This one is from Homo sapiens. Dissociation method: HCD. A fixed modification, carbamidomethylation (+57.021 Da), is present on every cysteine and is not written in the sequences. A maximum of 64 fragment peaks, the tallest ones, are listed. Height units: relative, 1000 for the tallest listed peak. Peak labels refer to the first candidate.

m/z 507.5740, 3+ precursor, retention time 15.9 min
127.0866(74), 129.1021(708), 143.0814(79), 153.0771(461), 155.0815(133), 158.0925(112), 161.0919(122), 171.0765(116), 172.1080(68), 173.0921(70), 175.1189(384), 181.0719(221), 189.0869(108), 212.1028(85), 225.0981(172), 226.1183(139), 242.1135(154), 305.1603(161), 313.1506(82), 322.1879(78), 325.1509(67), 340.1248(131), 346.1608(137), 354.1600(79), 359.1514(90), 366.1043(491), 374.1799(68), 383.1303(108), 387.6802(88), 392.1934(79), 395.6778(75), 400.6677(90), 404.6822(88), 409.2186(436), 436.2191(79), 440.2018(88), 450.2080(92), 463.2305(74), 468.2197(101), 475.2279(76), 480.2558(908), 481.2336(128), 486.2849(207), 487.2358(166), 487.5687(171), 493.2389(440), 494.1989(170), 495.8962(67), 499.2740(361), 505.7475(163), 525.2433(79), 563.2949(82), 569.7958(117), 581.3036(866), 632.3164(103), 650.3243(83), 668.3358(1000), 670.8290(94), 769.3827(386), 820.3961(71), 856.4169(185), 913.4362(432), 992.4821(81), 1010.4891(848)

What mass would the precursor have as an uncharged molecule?
1519.700 Da; that is (m/z − 1.00728) times 3.

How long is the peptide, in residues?
The peptide is 14 residues long.

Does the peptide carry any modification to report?
Yes: carbamylation on the N-terminus.

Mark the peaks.
y1 175.1189 | y2 322.1879 | y3 409.2186 | y4 480.2558 | y5 581.3036 | y6 668.3358 | y7 769.3827 | y8 856.4169 | y9 913.4362 | y10 1010.4891 | y10^2 505.7475 | y11^2 569.7958 | y13^2 670.8290 | b1 181.0719 | b3 383.1303 | y1-NH3 158.0925 | y2-NH3 305.1603 | y3-NH3 392.1934 | y4-NH3 463.2305 | y5-H2O 563.2949 | y6-H2O 650.3243 | y10-H2O 992.4821 | b4-NH3 494.1989 | a1 153.0771 | int PG-CO 127.0866 | int PG 155.0815 | int ST-CO 161.0919 | int ST-H2O 171.0765 | int TA 173.0921 | int ST 189.0869 | int PGS 242.1135

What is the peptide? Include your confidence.
(carb)-HSDKPGSTSTASFR (99%)

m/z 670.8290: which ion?
m/z 670.8290 corresponds to y13^2, i.e. the last 13 residues (SDKPGSTSTASFR), charge 2+.

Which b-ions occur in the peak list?
b1 and b3.